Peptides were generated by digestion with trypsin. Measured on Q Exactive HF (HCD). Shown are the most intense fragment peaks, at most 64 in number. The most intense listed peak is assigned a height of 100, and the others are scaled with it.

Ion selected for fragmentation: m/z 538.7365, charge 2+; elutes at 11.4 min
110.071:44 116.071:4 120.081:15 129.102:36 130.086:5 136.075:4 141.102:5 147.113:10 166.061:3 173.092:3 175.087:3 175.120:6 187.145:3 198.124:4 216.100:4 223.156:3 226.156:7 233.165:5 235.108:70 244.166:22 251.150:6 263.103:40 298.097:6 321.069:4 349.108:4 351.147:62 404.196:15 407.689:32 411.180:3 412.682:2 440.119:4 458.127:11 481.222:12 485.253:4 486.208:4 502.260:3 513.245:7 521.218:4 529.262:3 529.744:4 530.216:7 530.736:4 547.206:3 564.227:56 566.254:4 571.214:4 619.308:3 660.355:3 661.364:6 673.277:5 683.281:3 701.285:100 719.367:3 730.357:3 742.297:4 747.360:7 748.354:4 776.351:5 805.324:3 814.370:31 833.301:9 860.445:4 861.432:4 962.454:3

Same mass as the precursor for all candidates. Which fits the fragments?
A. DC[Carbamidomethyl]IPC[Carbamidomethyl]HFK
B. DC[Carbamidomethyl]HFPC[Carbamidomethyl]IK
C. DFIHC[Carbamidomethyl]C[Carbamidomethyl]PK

It's C: DFIHC[Carbamidomethyl]C[Carbamidomethyl]PK. Match counts for b and y ions: 3 for A, 2 for B and 13 for C.

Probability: 99%
Fragment assignments: 110.071 is imm. H; 120.081 is imm. F; 129.102 is y1-H2O; 130.086 is y1-NH3; 147.113 is y1; 223.156 is internal IH-CO; 226.156 is y2-H2O; 235.108 is a2; 244.166 is y2; 251.150 is internal IH; 263.103 is b2; 298.097 is internal HC[Carbamidomethyl]; 321.069 is internal C[Carbamidomethyl]C[Carbamidomethyl]; 351.147 is y5(2+); 404.196 is y3; 407.689 is y6(2+); 411.180 is internal IHC[Carbamidomethyl]; 458.127 is internal HC[Carbamidomethyl]C[Carbamidomethyl]; 481.222 is y7(2+); 485.253 is a4; 513.245 is b4; 564.227 is y4; 571.214 is internal IHC[Carbamidomethyl]C[Carbamidomethyl]; 673.277 is b5; 701.285 is y5; 814.370 is y6; 833.301 is b6